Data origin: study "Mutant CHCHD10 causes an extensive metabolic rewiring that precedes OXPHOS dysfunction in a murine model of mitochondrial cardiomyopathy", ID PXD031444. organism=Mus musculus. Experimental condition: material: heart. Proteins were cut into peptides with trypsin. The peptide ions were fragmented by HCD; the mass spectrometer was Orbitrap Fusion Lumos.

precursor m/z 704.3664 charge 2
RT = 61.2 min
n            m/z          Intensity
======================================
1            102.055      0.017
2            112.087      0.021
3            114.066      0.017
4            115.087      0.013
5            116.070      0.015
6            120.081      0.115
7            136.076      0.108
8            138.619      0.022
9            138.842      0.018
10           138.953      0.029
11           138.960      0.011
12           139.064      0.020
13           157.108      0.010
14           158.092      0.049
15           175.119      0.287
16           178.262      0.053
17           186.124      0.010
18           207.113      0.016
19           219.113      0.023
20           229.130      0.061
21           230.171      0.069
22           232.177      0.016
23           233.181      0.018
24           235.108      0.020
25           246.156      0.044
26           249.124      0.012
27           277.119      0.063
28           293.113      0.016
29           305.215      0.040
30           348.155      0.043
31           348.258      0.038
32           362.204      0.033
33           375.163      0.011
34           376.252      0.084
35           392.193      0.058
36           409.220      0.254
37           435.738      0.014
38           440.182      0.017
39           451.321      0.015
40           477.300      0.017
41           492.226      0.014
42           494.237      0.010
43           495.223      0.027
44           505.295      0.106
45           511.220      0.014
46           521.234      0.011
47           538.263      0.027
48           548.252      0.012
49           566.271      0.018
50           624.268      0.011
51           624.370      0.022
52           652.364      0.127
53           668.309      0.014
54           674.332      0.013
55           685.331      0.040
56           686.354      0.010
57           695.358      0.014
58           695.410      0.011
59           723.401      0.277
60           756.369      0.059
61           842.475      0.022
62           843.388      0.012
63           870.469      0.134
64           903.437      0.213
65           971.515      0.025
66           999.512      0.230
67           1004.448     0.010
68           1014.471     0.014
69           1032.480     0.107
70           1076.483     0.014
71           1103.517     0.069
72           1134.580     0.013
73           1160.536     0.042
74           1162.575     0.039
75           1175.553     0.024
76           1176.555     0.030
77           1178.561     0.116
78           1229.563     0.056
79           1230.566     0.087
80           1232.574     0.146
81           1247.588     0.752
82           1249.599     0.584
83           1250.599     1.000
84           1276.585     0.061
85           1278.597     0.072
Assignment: [TMTpro]-AEFAFEYAR (confidence 0.99)
Chemical formula: C60[13C]7H95N13[15N]2O18
Calculated monoisotopic mass: 1406.7155 Da
Explained intensity: 43%
Protein match: Isocitrate dehydrogenase [NAD] subunit alpha, mitochondrial (Idh3a, Q9D6R2)
Residues: 180-188
Measured neutral mass: 1406.718 Da
Order not fixed by the main ion series: none
Fragment matches: immonium E 102.06 | immonium R-NH3 112.09 | immonium F 120.08 | immonium Y 136.08 | y1-H2O 157.11 | y1-NH3 158.09 | y1 175.12 | y2-NH3 229.13 | y2 246.16 | whole tag 305.22 | EFA internal 348.16 | a1 348.26 | b1 376.25 | y3-NH3 392.19 | y3 409.22 | FEY internal 440.18 | a2 477.30 | EFAF internal 495.22 | b2 505.30 | AFEY internal 511.22 | y4-NH3 521.23 | y4 538.26 | a3 624.37 | b3 652.36 | y5-NH3 668.31 | y5 685.33 | prec-H2O++ 695.36 | a4 695.41 | b4 723.40 | y6 756.37 | a5 842.48 | b5 870.47 | y7 903.44 | a6 971.52 | b6 999.51 | y8-H2O 1014.47 | y8 1032.48 | a7 1134.58 | b7 1162.58